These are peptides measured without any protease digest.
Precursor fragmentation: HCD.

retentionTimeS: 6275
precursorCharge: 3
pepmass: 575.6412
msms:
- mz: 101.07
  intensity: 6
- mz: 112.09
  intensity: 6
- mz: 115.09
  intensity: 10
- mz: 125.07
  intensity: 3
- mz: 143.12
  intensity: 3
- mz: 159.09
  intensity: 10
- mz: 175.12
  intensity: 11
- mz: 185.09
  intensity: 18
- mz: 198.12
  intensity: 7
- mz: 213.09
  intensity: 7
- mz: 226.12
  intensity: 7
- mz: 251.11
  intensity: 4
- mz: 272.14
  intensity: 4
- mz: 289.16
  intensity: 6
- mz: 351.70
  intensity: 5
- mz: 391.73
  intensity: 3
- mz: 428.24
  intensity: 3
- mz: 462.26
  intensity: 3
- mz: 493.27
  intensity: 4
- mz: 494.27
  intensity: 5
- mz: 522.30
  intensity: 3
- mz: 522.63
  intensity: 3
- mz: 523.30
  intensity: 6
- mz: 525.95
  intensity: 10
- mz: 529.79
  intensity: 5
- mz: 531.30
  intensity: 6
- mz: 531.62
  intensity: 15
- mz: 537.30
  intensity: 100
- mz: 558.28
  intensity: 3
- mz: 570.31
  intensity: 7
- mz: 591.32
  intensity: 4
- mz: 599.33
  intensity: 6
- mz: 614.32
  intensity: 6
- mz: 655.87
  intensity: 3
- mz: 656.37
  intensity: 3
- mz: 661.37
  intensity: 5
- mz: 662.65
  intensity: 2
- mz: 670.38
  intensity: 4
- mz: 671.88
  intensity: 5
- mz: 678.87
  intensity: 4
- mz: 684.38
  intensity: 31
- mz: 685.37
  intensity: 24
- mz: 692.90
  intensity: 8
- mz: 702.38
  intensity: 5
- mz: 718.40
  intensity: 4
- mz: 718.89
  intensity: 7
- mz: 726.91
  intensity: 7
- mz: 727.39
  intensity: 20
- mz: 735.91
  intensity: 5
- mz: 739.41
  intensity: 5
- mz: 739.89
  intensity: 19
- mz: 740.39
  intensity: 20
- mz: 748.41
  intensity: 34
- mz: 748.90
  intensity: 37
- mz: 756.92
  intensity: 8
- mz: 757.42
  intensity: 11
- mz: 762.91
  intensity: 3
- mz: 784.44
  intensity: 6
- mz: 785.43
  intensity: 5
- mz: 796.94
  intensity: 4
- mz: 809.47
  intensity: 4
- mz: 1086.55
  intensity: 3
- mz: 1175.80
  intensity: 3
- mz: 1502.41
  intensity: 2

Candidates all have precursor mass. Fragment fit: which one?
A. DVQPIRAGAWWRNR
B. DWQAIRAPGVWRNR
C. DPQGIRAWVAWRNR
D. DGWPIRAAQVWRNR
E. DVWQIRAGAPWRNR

The answer is C. Matched fragment ions of the b and y series: 3 for A, 3 for B, 10 for C, 3 for D and 3 for E.

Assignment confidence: 99%
Identified fragments: Q immonium = 101.07; R-NH3 immonium = 112.09; W immonium = 159.09; y1 = 175.12; a2 = 185.09; b2 = 213.09; y2-NH3 = 272.14; y2 = 289.16; y5²⁺ = 351.70; y3-NH3 = 428.24; y11³⁺ = 462.26; y7²⁺ = 494.27; y8²⁺ = 529.79; y13³⁺ = 537.30; y9-NH3²⁺ = 599.33; y4-NH3 = 614.32; y10-NH3²⁺ = 655.87; y10-NH3²⁺+i = 656.37; y11-NH3²⁺ = 684.38; y5-NH3 = 685.37; y11²⁺ = 692.90; y5 = 702.38; b12²⁺ = 718.89; y12-NH3²⁺ = 748.41; y12-NH3²⁺+i = 748.90; y12²⁺ = 756.92; y12²⁺+i = 757.42; y6-NH3 = 784.44; y13-NH3²⁺ = 796.94